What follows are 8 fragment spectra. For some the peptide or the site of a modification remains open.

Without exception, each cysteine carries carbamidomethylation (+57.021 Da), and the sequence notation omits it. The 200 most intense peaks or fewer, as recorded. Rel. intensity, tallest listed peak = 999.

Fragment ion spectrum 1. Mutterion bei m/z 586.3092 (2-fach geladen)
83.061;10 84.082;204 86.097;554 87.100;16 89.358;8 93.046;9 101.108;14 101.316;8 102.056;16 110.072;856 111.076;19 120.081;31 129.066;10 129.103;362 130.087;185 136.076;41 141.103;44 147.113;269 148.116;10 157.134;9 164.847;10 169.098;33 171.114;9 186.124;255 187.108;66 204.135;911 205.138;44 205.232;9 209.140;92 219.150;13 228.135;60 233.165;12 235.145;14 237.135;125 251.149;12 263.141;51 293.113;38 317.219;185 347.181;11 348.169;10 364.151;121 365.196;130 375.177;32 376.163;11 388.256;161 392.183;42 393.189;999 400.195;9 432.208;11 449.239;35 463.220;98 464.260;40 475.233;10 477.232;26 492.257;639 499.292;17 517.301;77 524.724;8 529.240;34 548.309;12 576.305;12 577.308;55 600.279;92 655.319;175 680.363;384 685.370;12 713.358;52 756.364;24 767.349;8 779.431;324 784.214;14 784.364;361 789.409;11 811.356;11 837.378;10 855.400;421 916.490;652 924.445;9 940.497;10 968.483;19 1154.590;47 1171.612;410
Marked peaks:
| m/z | ion |
|---|---|
| 84.082 | K-NH3 immonium |
| 86.097 | L/I immonium |
| 87.100 | L/I immonium isotope |
| 101.108 | K immonium |
| 102.056 | E immonium |
| 110.072 | H immonium |
| 111.076 | H immonium isotope |
| 129.103 | y1-H2O |
| 130.087 | y1-NH3 |
| 136.076 | Y immonium |
| 147.113 | y1 |
| 148.116 | y1 isotope |
| 171.114 | int(IG) |
| 186.124 | y2-H2O |
| 187.108 | y2-NH3 |
| 204.135 | y2 |
| 205.138 | y2 isotope |
| 209.140 | int(HV-CO) |
| 228.135 | a2 |
| 235.145 | int(VY-CO) |
| 237.135 | int(HV) |
| 251.149 | int(IH) |
| 263.141 | int(VY) |
| 293.113 | int(YE) |
| 317.219 | y3 |
| 364.151 | int(YEA) |
| 365.196 | a3 |
| 375.177 | b3-H2O |
| 376.163 | b3-NH3 |
| 388.256 | y4 |
| 392.183 | int(VYE) |
| 393.189 | b3 |
| 400.195 | int(HVY) |
| 463.220 | int(VYEA) |
| 464.260 | a4 |
| 475.233 | b4-NH3 |
| 477.232 | int(YEAI) |
| 492.257 | b4 |
| 499.292 | y5-H2O |
| 517.301 | y5 |
| 529.240 | int(HVYE) |
| 577.308 | precursor-H2O 2+ |
| 655.319 | b5 |
| 680.363 | y6 |
| 756.364 | a6 |
| 779.431 | y7 |
| 784.364 | b6 |
| 855.400 | b7 |
| 916.490 | y8 |
| 968.483 | b8 |
| 1171.612 | precursor |
Interpretation: (+27.99)-NIHVYEAIGK
Reliability: 0.85
Alternative assignments: something unlisted (0.15)
Bond coverage: 8 of 9

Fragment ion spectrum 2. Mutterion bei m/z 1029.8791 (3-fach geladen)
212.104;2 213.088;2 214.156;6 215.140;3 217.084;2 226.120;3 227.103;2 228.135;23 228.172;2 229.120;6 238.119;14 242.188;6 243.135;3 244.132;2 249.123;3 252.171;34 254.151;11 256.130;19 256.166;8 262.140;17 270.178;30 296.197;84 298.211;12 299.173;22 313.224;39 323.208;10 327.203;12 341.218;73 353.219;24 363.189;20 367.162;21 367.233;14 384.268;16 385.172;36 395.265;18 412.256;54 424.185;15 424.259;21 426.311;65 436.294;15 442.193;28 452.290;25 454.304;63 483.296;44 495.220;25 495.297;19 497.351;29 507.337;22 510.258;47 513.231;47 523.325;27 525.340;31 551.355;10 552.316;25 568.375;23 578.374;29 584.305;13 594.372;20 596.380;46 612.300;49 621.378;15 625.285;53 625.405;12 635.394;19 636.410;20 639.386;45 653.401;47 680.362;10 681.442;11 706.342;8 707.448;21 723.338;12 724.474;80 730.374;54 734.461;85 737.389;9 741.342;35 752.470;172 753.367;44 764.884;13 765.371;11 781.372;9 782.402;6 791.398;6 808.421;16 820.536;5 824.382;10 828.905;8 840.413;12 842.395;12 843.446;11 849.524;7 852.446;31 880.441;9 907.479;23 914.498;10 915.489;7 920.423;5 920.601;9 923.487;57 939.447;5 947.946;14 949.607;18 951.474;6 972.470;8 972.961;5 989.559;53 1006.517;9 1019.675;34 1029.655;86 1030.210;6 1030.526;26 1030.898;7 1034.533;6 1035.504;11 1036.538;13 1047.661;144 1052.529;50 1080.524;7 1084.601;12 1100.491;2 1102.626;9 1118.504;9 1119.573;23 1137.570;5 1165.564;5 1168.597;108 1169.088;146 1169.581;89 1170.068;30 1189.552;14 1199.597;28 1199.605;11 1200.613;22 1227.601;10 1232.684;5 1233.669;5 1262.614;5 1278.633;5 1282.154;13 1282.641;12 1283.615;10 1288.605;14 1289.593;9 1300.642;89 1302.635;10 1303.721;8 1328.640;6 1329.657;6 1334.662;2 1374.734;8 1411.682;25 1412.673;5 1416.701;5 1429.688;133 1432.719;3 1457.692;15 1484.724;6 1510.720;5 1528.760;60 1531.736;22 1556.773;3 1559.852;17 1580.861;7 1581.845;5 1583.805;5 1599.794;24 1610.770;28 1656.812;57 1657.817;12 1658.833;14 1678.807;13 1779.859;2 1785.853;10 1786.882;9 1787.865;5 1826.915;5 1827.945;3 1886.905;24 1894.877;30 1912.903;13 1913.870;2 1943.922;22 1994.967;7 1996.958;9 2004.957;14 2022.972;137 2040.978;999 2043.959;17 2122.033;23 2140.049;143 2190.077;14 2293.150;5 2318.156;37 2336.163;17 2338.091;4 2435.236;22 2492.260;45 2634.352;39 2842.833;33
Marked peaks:
| m/z | ion |
|---|---|
| 217.084 | int(TD) |
| 228.135 | int(AGV) |
| 228.172 | int(VK) |
| 229.120 | int(VE) |
| 238.119 | int(PGT-H2O) |
| 242.188 | a2 |
| 244.132 | y2-H2O |
| 249.123 | int(TF) |
| 252.171 | b2-H2O |
| 254.151 | int(GVP) |
| 256.130 | int(PGT) |
| 256.166 | int(AIA) |
| 262.140 | y2 |
| 270.178 | b2 |
| 296.197 | int(VPV) |
| 298.211 | int(LAI) |
| 299.173 | int(AAGV) |
| 313.224 | a3 |
| 323.208 | b3-H2O |
| 327.203 | b7 2+ |
| 341.218 | b3 |
| 353.219 | int(GVPV) |
| 363.189 | y3 |
| 385.172 | int(PGTE) |
| 395.265 | int(VPVV) |
| 426.311 | a4 |
| 436.294 | b4-H2O |
| 442.193 | int(PGTEG) |
| 454.304 | b4 |
| 507.337 | b5-H2O |
| 510.258 | y4 |
| 513.231 | int(PGTEGA) |
| 525.340 | b5 |
| 578.374 | b6-H2O |
| 596.380 | b6 |
| 625.285 | y5 |
| 625.405 | a7 |
| 635.394 | b7-H2O |
| 653.401 | b7 |
| 706.342 | y12-H2O 2+ |
| 724.474 | a8 |
| 734.461 | b8-H2O |
| 752.470 | b8 |
| 764.884 | y13 2+ |
| 791.398 | y14-H2O 2+ |
| 828.905 | y15 2+ |
| 849.524 | b9 |
| 852.446 | y7 |
| 923.487 | y8 |
| 972.470 | y18 2+ |
| 1035.504 | y9-NH3 |
| 1047.661 | b11 |
| 1052.529 | y9 |
| 1168.597 | y22 2+ |
| 1199.597 | y10 |
| 1282.154 | y25 2+ |
| 1283.615 | y11-NH3 |
| 1300.642 | y11 |
| 1411.682 | y12-H2O |
| 1412.673 | y12-H2O isotope |
| 1429.688 | y12 |
| 1528.760 | y13 |
| 1599.794 | y14 |
| 1656.812 | y15 |
| 1657.817 | y15 isotope |
| 1658.833 | y15 2nd isotope |
| 1785.853 | y16 |
| 1886.905 | y17 |
| 1943.922 | y18 |
| 2022.972 | y19-H2O |
| 2040.978 | y19 |
| 2122.033 | y20-H2O |
| 2140.049 | y20 |
| 2318.156 | y22-H2O |
| 2336.163 | y22 |
| 2435.236 | y23 |
| 2492.260 | y24 |
| 2634.352 | y26 |
Interpretation: (+27.99)-KLAIAAGVPVVPGTEGAVETFEAVKDFTDK
Reliability: 0.85
Alternative assignments: K(+27.99)LAIAAGVPVVPGTEGAVETFEAVKDFTDK (0.05)
Localization is not certain.
Bond coverage: 26 of 29

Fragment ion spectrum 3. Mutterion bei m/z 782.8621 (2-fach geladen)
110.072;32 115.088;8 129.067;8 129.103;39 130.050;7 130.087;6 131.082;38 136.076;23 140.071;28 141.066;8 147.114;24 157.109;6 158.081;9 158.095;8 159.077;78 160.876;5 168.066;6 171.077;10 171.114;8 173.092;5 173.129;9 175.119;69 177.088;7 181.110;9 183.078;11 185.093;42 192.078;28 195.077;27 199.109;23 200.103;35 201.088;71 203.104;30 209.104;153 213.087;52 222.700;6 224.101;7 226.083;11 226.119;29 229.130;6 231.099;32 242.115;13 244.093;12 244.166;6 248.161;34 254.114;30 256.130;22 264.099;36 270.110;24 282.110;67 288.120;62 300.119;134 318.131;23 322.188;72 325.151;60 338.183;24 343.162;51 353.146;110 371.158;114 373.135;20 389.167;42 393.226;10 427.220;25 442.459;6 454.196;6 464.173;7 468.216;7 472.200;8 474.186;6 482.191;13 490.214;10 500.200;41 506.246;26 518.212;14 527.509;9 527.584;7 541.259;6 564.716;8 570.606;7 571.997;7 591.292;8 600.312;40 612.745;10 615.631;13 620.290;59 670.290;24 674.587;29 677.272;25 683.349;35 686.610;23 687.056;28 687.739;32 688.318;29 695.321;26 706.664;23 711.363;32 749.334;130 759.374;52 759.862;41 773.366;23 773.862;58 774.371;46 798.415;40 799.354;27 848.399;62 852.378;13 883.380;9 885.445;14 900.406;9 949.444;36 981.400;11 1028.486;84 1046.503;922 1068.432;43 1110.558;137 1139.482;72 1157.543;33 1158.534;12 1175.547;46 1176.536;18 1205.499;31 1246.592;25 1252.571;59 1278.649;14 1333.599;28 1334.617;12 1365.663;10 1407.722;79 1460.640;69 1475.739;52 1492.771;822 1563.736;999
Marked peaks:
| m/z | ion |
|---|---|
| 129.103 | y1-H2O |
| 130.087 | y1-NH3 |
| 147.114 | y1 |
| 203.104 | a2 |
| 213.087 | b2-H2O |
| 231.099 | b2 |
| 248.161 | y2 |
| 270.110 | int(SAE-H2O) |
| 288.120 | int(SAE) |
| 300.119 | b3-H2O |
| 318.131 | b3 |
| 325.151 | int(VEN-H2O) |
| 343.162 | int(VEN) |
| 371.158 | b4-H2O |
| 373.135 | int(ENE) |
| 389.167 | b4 |
| 427.220 | int(EPTV) |
| 474.186 | int(NEET) |
| 490.214 | a5 |
| 500.200 | b5-H2O |
| 506.246 | y4 |
| 518.212 | b5 |
| 541.259 | int(PTVEN) |
| 620.290 | y5 |
| 749.334 | y6 |
| 848.399 | y7 |
| 949.444 | y8 |
| 1028.486 | y9-H2O |
| 1046.503 | y9 |
| 1157.543 | y10-H2O |
| 1175.547 | y10 |
| 1246.592 | y11 |
| 1333.599 | y12 |
Interpretation: ETSAEPTVENEETK as its M+1 isotope
Reliability: 0.99
Bond coverage: 11 of 13

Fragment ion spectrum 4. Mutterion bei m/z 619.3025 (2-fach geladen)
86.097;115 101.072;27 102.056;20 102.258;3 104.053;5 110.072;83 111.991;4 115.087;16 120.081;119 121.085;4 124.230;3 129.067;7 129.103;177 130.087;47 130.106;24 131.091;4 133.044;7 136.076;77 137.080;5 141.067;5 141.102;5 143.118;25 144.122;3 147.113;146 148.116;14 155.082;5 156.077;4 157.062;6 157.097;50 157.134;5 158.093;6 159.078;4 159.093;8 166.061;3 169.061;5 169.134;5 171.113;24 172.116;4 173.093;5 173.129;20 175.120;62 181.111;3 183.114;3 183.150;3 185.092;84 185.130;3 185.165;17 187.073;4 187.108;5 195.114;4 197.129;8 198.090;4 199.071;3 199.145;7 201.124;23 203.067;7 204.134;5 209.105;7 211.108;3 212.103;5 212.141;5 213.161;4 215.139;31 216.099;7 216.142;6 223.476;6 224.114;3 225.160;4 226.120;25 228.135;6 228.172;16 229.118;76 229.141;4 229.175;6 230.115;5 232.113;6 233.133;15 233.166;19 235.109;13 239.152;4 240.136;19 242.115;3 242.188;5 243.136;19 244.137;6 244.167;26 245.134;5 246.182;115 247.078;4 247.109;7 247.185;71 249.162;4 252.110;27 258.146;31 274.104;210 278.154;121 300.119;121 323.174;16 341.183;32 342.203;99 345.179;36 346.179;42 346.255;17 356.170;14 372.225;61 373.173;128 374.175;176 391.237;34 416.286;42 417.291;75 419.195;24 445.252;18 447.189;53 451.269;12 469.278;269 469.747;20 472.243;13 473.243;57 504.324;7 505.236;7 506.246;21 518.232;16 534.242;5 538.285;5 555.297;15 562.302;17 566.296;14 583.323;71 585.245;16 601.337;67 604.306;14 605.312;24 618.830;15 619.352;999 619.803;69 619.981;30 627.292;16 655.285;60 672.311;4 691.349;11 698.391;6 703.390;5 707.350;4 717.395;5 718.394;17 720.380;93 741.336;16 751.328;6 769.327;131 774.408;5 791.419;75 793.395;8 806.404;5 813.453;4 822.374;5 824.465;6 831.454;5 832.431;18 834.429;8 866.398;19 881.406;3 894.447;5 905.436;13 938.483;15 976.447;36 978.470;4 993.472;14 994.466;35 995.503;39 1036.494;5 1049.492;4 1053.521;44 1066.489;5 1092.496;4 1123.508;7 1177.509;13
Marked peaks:
| m/z | ion |
|---|---|
| 101.072 | Q immonium |
| 110.072 | H immonium |
| 120.081 | F immonium |
| 121.085 | F immonium isotope |
| 129.103 | y1-H2O |
| 130.087 | y1-NH3 |
| 130.106 | y1-H2O isotope |
| 131.091 | y1-NH3 isotope |
| 147.113 | y1 |
| 148.116 | y1 isotope |
| 157.097 | a2 |
| 185.092 | b2 |
| 258.146 | y2-NH3 |
| 300.119 | b3 |
| 323.174 | int(PPQ) |
| 356.170 | int(FAH) |
| 372.225 | y3 |
| 419.195 | a4 |
| 447.189 | b4 |
| 451.269 | y4-H2O |
| 469.278 | y4 |
| 469.747 | y8 2+ |
| 566.296 | y5-NH3 |
| 583.323 | y5 |
| 627.292 | a6 |
| 655.285 | b6 |
| 720.380 | y6 |
| 741.336 | a7 |
| 769.327 | b7 |
| 791.419 | y7 |
| 938.483 | y8 |
| 1036.494 | y9-NH3 |
| 1053.521 | y9 |
Interpretation: (+27.99)-GVDFAHNPPQK
Reliability: 0.85
Alternative assignments: something unlisted (0.15)
Bond coverage: 8 of 10

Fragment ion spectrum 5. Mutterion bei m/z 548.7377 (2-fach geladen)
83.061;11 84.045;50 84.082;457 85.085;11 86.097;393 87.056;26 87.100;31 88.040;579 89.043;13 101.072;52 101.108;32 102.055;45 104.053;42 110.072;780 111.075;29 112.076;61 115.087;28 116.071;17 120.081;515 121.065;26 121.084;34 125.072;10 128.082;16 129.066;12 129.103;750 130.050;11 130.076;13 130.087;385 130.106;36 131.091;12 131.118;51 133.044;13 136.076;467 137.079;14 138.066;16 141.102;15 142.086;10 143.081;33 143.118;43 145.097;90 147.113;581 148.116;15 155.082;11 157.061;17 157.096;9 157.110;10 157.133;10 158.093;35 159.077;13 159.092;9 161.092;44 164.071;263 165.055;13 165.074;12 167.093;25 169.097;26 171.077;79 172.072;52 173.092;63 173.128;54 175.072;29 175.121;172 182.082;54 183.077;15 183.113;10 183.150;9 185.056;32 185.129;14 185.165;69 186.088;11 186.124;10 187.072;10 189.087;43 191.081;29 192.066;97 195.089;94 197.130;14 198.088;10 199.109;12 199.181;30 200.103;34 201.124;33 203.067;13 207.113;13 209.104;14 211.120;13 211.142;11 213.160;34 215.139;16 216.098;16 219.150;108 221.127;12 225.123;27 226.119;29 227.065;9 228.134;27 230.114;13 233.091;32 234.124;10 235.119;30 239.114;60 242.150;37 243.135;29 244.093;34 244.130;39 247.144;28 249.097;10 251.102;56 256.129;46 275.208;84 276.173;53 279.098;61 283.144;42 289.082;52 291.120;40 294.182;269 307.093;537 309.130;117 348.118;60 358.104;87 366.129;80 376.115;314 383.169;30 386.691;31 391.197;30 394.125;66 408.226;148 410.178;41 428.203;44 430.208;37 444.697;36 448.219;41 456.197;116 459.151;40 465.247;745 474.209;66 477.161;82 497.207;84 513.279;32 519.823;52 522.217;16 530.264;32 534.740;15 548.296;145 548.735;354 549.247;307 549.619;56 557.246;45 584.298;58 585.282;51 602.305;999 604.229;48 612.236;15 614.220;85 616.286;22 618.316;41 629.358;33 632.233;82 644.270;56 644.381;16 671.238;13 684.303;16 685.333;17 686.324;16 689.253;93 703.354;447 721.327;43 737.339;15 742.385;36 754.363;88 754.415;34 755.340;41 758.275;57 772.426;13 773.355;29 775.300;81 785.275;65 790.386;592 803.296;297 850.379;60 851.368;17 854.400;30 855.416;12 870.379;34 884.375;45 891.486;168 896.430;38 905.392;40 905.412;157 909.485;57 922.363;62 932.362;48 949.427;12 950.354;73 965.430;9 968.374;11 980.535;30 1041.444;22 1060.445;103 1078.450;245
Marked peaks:
| m/z | ion |
|---|---|
| 84.082 | K-NH3 immonium |
| 85.085 | K-NH3 immonium isotope |
| 87.056 | N immonium |
| 88.040 | D immonium |
| 89.043 | D immonium isotope |
| 101.108 | K immonium |
| 110.072 | H immonium |
| 111.075 | H immonium isotope |
| 120.081 | F immonium |
| 121.084 | F immonium isotope |
| 129.103 | y1-H2O |
| 130.087 | y1-NH3 |
| 131.091 | y1-NH3 isotope |
| 136.076 | Y immonium |
| 137.079 | Y immonium isotope |
| 147.113 | y1 |
| 148.116 | y1 isotope |
| 161.092 | int(ST-CO) |
| 164.071 | a1 |
| 165.074 | a1 isotope |
| 167.093 | int(HG-CO) |
| 171.077 | int(ST-H2O) |
| 172.072 | int(GN) |
| 175.072 | int(DS-CO) |
| 185.056 | int(DS-H2O) |
| 189.087 | int(ST) |
| 192.066 | b1 |
| 195.089 | int(HG) |
| 203.067 | int(DS) |
| 211.120 | int(TH-CO) |
| 239.114 | int(TH) |
| 276.173 | y2-H2O |
| 279.098 | a2 |
| 289.082 | b2-H2O |
| 294.182 | y2 |
| 307.093 | b2 |
| 309.130 | int(HGN) |
| 366.129 | a3 |
| 376.115 | b3-H2O |
| 383.169 | int(STHG) |
| 386.691 | y7-H2O 2+ |
| 391.197 | y3-NH3 |
| 394.125 | b3 |
| 408.226 | y3 |
| 410.178 | int(THGN) |
| 444.697 | y8-NH3 2+ |
| 448.219 | y4-NH3 |
| 456.197 | int(HGNF) |
| 465.247 | y4 |
| 477.161 | b4-H2O |
| 585.282 | y5-NH3 |
| 602.305 | y5 |
| 614.220 | b5-H2O |
| 632.233 | b5 |
| 671.238 | b6-H2O |
| 686.324 | y6-NH3 |
| 689.253 | b6 |
| 703.354 | y6 |
| 773.355 | y7-NH3 |
| 775.300 | a7 |
| 790.386 | y7 |
| 803.296 | b7 |
| 905.412 | y8 |
| 932.362 | b8-H2O |
Interpretation: (+27.99)-YDSTHGNFK
Reliability: 0.90
Bond coverage: 8 of 8

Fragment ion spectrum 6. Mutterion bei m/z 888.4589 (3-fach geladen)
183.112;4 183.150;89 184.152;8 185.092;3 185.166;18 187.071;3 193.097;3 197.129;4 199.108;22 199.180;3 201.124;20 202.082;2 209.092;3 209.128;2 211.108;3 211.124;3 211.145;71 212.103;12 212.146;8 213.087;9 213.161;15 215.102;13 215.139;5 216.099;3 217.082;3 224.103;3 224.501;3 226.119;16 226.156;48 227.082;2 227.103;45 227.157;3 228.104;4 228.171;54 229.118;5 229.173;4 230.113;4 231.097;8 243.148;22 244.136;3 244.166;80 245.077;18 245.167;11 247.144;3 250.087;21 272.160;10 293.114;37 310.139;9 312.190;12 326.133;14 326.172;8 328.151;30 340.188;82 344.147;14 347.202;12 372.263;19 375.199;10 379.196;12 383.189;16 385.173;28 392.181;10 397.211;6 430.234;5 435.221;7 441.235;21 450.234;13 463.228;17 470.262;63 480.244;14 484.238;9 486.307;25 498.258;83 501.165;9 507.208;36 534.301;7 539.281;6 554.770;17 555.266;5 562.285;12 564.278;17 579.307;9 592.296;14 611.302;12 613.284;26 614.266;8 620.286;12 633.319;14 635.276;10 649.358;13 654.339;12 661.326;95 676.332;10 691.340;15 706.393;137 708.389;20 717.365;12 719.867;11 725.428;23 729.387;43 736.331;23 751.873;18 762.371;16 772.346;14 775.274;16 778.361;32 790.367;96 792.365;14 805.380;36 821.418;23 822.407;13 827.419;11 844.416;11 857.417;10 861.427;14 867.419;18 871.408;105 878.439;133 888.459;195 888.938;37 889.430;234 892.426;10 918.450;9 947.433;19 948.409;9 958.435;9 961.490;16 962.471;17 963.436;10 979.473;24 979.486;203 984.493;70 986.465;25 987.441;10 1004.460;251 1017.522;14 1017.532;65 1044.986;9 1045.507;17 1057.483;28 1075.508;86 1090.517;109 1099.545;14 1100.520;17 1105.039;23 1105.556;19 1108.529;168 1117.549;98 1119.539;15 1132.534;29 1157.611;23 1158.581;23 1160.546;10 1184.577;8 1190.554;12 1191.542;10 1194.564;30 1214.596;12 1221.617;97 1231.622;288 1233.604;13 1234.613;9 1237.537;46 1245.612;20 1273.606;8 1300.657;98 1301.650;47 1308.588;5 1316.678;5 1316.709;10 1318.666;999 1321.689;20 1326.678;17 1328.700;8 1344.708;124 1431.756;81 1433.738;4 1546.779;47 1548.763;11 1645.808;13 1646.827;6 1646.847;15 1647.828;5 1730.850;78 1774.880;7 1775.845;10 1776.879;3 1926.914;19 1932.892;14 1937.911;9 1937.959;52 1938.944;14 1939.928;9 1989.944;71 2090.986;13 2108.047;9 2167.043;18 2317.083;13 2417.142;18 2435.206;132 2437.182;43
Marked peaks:
| m/z | ion |
|---|---|
| 199.108 | int(PE-CO) |
| 201.124 | int(EV-CO) |
| 209.092 | int(PE-H2O) |
| 211.108 | int(EV-H2O) |
| 211.145 | b2-NH3 |
| 212.146 | b2-NH3 isotope |
| 213.087 | int(ET-H2O) |
| 215.102 | int(VD) |
| 226.156 | y2-H2O |
| 227.103 | int(PE) |
| 227.157 | y2-H2O isotope |
| 228.104 | int(PE) isotope |
| 228.171 | b2 |
| 229.118 | int(EV) |
| 229.173 | b2 isotope |
| 231.097 | int(ET) |
| 243.148 | int(NK) |
| 244.166 | y2 |
| 245.167 | y2 isotope |
| 272.160 | int(TGI) |
| 293.114 | int(YE) |
| 310.139 | int(PET-H2O) |
| 326.133 | int(EVD-H2O) |
| 326.172 | int(DIP) |
| 328.151 | int(PET) |
| 340.188 | int(PLE) |
| 344.147 | int(EVD) |
| 372.263 | y3 |
| 385.173 | int(PETG) |
| 392.181 | int(YEV) |
| 441.235 | int(PLET) |
| 463.228 | int(GYNK) |
| 486.307 | y4 |
| 498.258 | int(PETGI) |
| 507.208 | int(YEVD) |
| 554.770 | y10 2+ |
| 613.284 | int(PLETGD) |
| 661.326 | int(PETGIY) |
| 706.393 | y6 |
| 708.389 | b7-NH3 |
| 725.428 | b7 |
| 821.418 | y7 |
| 878.439 | y8 |
| 979.486 | y9 |
| 1017.522 | b9 |
| 1090.517 | y10-H2O |
| 1108.529 | y10 |
| 1214.596 | b11-NH3 |
| 1221.617 | y11 |
| 1231.622 | b11 |
| 1300.657 | y12-H2O |
| 1301.650 | y12-H2O isotope |
| 1316.709 | a12 |
| 1318.666 | y12 |
| 1344.708 | b12 |
| 1431.756 | y13 |
| 1546.779 | y14 |
| 1774.880 | y16 |
| 1937.959 | y17 |
| 2108.047 | y19 |
| 2435.206 | y22 |
Interpretation: VKPETGIYEVDIPLETGDGYNKPK as its M+1 isotope
Reliability: 0.99
Bond coverage: 17 of 23

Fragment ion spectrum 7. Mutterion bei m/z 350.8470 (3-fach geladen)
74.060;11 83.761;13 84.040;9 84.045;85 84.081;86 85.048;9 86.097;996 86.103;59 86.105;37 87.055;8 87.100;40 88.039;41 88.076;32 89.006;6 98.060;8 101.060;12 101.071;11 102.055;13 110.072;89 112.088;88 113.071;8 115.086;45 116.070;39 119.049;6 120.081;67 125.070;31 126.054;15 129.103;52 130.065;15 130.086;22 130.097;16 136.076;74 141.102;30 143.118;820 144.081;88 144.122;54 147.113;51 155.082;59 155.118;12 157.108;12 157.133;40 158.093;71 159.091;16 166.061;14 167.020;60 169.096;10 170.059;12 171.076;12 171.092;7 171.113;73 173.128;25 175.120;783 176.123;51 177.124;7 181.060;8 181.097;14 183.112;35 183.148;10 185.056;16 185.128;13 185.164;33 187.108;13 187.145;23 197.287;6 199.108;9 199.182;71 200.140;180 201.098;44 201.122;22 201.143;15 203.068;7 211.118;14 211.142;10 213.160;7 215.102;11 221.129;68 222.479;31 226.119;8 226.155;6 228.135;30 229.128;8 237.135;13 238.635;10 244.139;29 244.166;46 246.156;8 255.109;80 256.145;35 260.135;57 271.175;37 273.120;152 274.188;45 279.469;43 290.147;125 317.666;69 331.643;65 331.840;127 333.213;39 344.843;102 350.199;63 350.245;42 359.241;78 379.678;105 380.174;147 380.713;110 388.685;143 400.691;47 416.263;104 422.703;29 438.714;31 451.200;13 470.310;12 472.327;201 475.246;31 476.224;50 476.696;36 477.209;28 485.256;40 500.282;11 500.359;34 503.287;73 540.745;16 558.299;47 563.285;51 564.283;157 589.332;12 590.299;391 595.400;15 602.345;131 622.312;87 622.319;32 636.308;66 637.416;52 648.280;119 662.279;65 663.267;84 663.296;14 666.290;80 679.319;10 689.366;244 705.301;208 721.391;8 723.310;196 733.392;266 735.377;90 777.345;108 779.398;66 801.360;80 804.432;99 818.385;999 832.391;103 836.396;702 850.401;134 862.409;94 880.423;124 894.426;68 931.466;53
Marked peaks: no assignments
Interpretation: unknown

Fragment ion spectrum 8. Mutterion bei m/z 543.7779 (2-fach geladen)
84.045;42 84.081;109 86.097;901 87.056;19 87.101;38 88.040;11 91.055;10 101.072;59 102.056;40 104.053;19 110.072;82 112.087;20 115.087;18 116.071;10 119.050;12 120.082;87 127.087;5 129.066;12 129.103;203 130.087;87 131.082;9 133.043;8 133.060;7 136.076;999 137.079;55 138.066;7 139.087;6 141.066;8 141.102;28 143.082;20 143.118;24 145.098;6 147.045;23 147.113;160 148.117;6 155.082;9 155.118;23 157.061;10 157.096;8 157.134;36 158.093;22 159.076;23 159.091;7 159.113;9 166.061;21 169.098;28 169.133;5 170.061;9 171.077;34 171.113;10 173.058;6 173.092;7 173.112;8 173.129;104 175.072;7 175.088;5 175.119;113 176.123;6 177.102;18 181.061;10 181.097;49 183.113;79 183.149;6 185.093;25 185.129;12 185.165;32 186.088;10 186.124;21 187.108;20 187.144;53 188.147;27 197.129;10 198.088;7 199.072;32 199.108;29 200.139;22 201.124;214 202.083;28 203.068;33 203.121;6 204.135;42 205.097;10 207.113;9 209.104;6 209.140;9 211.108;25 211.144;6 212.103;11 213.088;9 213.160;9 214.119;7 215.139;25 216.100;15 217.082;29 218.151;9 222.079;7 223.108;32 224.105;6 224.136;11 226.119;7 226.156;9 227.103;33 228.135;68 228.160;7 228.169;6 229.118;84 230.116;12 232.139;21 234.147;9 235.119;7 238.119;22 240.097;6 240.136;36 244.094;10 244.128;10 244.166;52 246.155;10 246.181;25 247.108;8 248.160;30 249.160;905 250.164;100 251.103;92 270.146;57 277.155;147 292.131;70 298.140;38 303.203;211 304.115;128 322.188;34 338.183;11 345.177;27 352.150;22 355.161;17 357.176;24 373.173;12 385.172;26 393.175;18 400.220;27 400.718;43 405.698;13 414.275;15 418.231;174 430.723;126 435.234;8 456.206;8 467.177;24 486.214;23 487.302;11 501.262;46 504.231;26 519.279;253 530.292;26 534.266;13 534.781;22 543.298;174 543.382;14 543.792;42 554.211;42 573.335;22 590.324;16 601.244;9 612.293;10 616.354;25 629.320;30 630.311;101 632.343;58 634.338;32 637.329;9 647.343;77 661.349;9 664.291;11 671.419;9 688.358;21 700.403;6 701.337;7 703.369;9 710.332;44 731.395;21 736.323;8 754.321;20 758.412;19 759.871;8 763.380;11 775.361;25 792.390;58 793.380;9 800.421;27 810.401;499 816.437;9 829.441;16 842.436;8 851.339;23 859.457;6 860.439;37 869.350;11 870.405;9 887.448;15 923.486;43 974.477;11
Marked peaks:
| m/z | ion |
|---|---|
| 84.045 | Q-NH3 immonium |
| 84.081 | K-NH3 immonium |
| 86.097 | L/I immonium |
| 87.101 | L/I immonium isotope |
| 101.072 | Q immonium |
| 129.103 | y1-H2O |
| 130.087 | y1-NH3 |
| 136.076 | Y immonium |
| 137.079 | Y immonium isotope |
| 147.113 | y1 |
| 148.117 | y1 isotope |
| 157.096 | int(GV) |
| 173.058 | int(N(+0.98)G) |
| 199.072 | int(TN(+0.98)-H2O) |
| 212.103 | int(QT-H2O) |
| 217.082 | int(TN(+0.98)) |
| 228.169 | y2-H2O |
| 230.116 | int(QT) |
| 246.181 | y2 |
| 249.160 | a2 |
| 250.164 | a2 isotope |
| 277.155 | b2 |
| 292.131 | int(YQ) |
| 303.203 | y3 |
| 373.173 | int(TN(+0.98)GV) |
| 393.175 | int(YQT) |
| 400.220 | y4-H2O |
| 418.231 | y4 |
| 519.279 | y5 |
| 630.311 | y6-NH3 |
| 647.343 | y6 |
| 792.390 | y7-H2O |
| 793.380 | y7-NH3 |
| 810.401 | y7 |
| 923.486 | y8 |
Interpretation: YIYQTN(+0.98)GVK
Reliability: 0.99
Bond coverage: 8 of 8

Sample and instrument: The analysed material came from Sordaria macrospora. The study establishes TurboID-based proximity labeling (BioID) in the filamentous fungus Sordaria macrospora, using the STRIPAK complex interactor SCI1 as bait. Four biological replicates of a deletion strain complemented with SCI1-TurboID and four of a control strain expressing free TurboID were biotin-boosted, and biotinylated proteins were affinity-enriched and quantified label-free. Enzyme: trypsin. MS used: Q Exactive HF. Fragment m/z values are singly charged equivalents where a charge could be assigned, and as recorded otherwise.